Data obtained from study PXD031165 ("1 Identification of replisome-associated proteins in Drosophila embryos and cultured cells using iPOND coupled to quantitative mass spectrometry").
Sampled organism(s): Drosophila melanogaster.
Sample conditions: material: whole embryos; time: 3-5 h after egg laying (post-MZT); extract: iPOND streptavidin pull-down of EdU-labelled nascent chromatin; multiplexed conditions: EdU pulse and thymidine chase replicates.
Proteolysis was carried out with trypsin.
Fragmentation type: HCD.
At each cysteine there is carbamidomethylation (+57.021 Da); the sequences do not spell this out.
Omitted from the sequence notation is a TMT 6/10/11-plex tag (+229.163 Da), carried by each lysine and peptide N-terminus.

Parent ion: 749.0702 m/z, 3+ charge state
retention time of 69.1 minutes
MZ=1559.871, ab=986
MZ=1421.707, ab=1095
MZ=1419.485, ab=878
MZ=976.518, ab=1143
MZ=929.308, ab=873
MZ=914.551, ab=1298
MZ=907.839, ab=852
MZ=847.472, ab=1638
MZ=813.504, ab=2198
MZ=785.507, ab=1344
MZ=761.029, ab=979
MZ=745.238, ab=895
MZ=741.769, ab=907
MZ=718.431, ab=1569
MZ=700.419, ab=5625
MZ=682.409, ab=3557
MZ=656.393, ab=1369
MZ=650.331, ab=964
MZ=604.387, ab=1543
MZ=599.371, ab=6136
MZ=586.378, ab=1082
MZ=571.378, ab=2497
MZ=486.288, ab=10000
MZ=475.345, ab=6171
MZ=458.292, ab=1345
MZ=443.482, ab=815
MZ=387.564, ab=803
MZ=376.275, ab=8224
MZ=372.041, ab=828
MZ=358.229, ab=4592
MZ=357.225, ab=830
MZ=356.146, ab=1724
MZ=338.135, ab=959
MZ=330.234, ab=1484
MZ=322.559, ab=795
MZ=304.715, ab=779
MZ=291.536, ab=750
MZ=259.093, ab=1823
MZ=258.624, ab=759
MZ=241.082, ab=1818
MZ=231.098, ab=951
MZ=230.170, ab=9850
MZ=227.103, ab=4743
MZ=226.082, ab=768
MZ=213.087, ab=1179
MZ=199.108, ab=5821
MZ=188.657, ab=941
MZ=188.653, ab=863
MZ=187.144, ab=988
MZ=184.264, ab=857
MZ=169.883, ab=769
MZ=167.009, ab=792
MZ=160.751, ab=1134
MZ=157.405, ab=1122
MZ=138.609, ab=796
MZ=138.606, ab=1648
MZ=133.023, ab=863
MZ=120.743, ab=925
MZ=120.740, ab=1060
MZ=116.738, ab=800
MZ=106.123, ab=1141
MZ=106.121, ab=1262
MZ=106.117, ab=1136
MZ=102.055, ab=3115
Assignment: QQLTLTEEPEENEVK
Match confidence: 99%
Chemical formula: C91[13C]8H163N21[15N]2O35 | Precursor error: -0.1 ppm | Bond coverage: 12 of 14 | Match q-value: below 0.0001 | Protein match: Protein slender lobes (sle, Q8INM3) | Residues: 92-106 | Neutral mass: 2244.189 Da
Assigned peaks:
  102.055 imm(E)
  199.108 internal-EP-CO
  213.087 internal-TE-H2O
  227.103 internal-EP
  230.170 whole tag
  231.098 internal-TE
  241.082 internal-EE-H2O
  259.093 internal-EE
  330.234 a1
  338.135 internal-EEP-H2O
  356.146 internal-EEP
  358.229 b1
  376.275 y1
  458.292 a2
  475.345 y2
  486.288 b2
  571.378 a3
  586.378 y3-H2O
  599.371 b3
  604.387 y3
  682.409 b4-H2O
  700.419 b4
  718.431 y4
  785.507 a5
  813.504 b5
  847.472 y5
  914.551 b6
  976.518 y6